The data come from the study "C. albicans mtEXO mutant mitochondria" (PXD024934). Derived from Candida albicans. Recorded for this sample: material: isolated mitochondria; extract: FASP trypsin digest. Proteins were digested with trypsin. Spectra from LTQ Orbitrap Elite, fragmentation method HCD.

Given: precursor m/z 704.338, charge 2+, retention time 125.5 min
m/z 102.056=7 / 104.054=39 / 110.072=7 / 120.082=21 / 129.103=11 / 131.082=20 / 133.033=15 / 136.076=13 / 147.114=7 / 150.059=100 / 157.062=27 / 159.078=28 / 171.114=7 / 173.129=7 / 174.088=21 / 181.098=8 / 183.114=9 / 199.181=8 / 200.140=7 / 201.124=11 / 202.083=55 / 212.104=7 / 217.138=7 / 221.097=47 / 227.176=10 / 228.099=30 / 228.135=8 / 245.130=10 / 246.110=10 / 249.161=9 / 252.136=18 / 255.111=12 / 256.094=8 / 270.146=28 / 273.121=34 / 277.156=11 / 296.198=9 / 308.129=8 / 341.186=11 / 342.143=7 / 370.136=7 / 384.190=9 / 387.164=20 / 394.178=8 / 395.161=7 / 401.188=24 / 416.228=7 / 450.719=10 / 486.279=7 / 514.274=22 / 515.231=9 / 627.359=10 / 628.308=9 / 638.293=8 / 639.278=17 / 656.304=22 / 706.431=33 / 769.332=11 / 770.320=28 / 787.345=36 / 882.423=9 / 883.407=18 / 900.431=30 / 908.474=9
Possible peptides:
1) NSANPTAMILSSAM 99%
Mods: none; Molecular formula: C57H98N16O21S2; Bond coverage: 10 of 13; Precursor neutral mass: 1406.661 Da; Peptide ends: one end was not made by the enzyme; Order not fixed by the main ion series: N1-S2, P5-A7
Fragment annotation:
* 150.06 = y1+
* 221.10 = y2+
* 308.13 = y3+
* 395.16 = y4+
* 202.08 = b2+
* 273.12 = b3+
* 387.16 = b4+
* 656.30 = b7+
* 787.35 = b8+
* 900.43 = b9+
* 255.11 = b3-H2O+
* 256.09 = b3-NH3+
* 370.14 = b4-NH3+
* 638.29 = b7-H2O+
* 639.28 = b7-NH3+
* 769.33 = b8-H2O+
* 770.32 = b8-NH3+
* 882.42 = b9-H2O+
* 883.41 = b9-NH3+
* 174.09 = a2+
* 628.31 = a7+
* 131.08 = internal SA-CO
* 159.08 = internal SA
* 173.13 = internal LS-CO
* 183.11 = internal LS-H2O
* 199.18 = internal IL-CO
* 201.12 = internal LS
* 212.10 = internal NP
* 227.18 = internal IL
* 228.10 = internal SSA-H2O
* 246.11 = internal SSA
* 252.14 = internal PTA-H2O
* 270.15 = internal PTA
* 384.19 = internal ANPT
* 401.19 = internal PTAM
* 514.27 = internal PTAMI
* 627.36 = internal PTAMIL
* 104.05 = imm. M